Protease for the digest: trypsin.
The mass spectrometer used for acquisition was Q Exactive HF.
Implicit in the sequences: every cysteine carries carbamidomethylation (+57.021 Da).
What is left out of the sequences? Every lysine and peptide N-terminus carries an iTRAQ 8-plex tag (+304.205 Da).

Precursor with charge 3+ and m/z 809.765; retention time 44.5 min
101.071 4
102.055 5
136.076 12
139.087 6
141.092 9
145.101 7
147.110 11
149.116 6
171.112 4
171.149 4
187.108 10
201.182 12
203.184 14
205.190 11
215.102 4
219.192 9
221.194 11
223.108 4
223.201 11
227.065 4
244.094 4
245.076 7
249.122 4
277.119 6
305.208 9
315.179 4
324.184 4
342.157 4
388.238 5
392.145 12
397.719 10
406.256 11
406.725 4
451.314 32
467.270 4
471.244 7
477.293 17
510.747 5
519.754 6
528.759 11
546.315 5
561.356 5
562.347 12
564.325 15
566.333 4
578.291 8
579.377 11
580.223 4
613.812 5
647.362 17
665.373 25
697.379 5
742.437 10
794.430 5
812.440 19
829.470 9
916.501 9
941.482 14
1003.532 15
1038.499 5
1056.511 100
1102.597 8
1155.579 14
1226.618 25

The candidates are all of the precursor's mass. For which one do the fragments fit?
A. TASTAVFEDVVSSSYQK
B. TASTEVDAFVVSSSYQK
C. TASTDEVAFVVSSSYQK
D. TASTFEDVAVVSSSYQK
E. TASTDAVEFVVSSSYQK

Option D: TASTFEDVAVVSSSYQK.

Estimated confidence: high, 99%
Ion assignments: 1056.511 (b7), 451.314 (y1), 1226.618 (b9), 665.373 (b4), 812.440 (b5), 477.293 (b2), 647.362 (b4-H2O), 1003.532 (y6), 564.325 (b3), 1155.579 (b8), 941.482 (b6), 136.076 (immonium Y), 562.347 (y2-NH3), 392.145 (int(FED)), 579.377 (y2), 406.256 (b1), 187.108 (int(VS)), 742.437 (y3), 829.470 (y4), 916.501 (y5), 1102.597 (y7), 245.076 (int(ED)), 277.119 (int(FE)), 102.055 (immonium E), 546.315 (b3-H2O), 1038.499 (b7-H2O), 794.430 (b5-H2O), 406.725 (y4-NH3(2+)), 101.071 (immonium Q), 171.112 (int(VA)), 215.102 (int(DV)), 227.065 (int(ED-H2O)), 249.122 (int(TF))